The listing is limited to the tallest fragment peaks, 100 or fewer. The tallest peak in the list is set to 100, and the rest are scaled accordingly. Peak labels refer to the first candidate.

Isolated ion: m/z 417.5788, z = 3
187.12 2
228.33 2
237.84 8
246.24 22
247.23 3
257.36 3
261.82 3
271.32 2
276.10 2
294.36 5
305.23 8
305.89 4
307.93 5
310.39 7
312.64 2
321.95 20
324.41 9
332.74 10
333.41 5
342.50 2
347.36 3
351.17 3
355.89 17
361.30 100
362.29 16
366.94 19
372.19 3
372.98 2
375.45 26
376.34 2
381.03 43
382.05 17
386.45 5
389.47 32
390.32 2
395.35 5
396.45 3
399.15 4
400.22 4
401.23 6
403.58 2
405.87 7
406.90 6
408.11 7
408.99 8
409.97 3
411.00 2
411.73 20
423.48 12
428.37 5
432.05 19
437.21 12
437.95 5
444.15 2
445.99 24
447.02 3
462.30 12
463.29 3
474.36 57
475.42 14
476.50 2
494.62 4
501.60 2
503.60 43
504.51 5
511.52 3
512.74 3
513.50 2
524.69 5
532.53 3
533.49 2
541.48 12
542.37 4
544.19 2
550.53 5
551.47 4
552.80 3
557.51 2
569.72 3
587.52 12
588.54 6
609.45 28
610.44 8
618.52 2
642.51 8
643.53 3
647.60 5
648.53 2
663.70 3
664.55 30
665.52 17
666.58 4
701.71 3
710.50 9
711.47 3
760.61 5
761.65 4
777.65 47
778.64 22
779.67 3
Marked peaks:
mz,ion
246.24,y(2) +AR
361.30,y(3) +D
474.36,y(4) +I
237.84,y(4) 2+
587.52,y(5) +L
550.53,b(5)
664.55,b(6) +N
332.74,b(6) 2+
777.65,b(7) +L
389.47,b(7) 2+
445.99,b(8) 2+ +I
503.60,b(9) 2+ +D
411.73,precursor-H2O 3+
362.29,y(3) isotope
475.42,y(4) isotope
665.52,b(6) isotope
778.64,b(7) isotope
First choice: LLHSVNLIDAR, 99%
Mods: none
Chemical formula: C55H95N17O16
Cleavages seen: 5 of 10
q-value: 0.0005
Source protein: protein-disulfide reductase (SELMODRAFT_440252, D8RAI0)
Organism: Selaginella moellendorffii
Measured neutral mass: 1249.715 Da
Residues whose order the peaks leave open: L1-V5, A10-R11

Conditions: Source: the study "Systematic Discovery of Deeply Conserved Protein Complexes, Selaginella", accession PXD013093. Sample source (organism): Selaginella moellendorffii. The digestion used trypsin. These spectra were measured on Orbitrap Fusion Lumos. Fragments were measured at unit resolution, so match them within 0.5 m/z.